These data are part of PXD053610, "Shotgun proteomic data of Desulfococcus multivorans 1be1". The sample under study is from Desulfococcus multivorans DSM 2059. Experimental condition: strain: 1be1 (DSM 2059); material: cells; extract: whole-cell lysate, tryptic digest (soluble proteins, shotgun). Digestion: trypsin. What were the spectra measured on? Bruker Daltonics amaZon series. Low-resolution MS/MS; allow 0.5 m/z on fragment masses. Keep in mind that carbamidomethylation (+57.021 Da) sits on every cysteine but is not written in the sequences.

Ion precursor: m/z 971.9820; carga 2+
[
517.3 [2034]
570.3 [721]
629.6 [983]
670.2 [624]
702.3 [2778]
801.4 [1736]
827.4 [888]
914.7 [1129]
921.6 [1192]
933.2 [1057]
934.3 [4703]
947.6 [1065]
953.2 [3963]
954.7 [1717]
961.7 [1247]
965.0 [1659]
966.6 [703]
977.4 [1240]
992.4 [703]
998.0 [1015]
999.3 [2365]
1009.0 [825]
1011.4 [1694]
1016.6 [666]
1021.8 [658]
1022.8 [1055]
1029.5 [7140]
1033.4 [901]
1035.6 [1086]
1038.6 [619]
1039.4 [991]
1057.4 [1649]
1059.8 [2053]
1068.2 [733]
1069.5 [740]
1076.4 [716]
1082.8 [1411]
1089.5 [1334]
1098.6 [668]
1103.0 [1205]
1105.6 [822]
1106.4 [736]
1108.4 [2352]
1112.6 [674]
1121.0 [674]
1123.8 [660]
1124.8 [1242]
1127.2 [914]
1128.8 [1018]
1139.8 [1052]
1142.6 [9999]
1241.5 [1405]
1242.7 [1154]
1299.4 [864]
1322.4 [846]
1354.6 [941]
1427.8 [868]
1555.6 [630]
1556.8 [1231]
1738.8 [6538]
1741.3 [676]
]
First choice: (-17.03)-QAAITSDLMDIVGGAEALKG
How sure: strong, 90%
Mods: cyclisation to pyroglutamate on the N-terminus; Elemental formula: C83H139N21O30S; Calculated mass: 1941.9717 Da; Mass error: -11.5 ppm; Intensity explained: 36%; Order taken from the database: Q1-D7, L8-I11, G13-A15, A17-K19
Peak annotations: {"517.3": "y5", "702.3": "y8 +GGA", "801.4": "y9 +V", "670.2": "b7", "1142.6": "b11", "1241.5": "b12 +V", "1555.6": "b16", "934.3": "b19²⁺ +ALK", "570.3": "y6-H2O", "1011.4": "b10-H2O", "914.7": "y10 or b9", "1029.5": "y11 or b10"}